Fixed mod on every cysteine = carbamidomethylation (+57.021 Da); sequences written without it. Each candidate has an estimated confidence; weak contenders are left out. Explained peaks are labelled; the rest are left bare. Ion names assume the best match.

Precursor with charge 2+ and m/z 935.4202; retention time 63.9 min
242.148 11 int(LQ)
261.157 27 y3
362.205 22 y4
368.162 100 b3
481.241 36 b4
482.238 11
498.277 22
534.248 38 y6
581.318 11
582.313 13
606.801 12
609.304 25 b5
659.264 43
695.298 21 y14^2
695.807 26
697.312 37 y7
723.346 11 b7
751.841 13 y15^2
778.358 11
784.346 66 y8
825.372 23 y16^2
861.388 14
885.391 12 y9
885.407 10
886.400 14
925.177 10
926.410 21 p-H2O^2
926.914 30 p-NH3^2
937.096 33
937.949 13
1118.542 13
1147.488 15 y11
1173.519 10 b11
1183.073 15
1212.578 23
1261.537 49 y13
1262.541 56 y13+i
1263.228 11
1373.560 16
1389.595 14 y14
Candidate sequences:
1. GYFLQGGDFTSYN[Deamidated]GTGGK [90%]
Formula: C84H116N20O29
Monoisotopic mass: 1868.8217 Da
Bond coverage: 11 of 17
Order not fixed by the main ion series: G1-Y2, D8-F9, N13-G14, G16-K18

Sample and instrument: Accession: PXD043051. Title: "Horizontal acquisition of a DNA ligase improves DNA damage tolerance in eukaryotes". The sample originates from Adineta vaga. Conditions of this sample: material: whole animal soluble protein extract. The digest was prepared with trypsin. MS instrument: timsTOF Pro.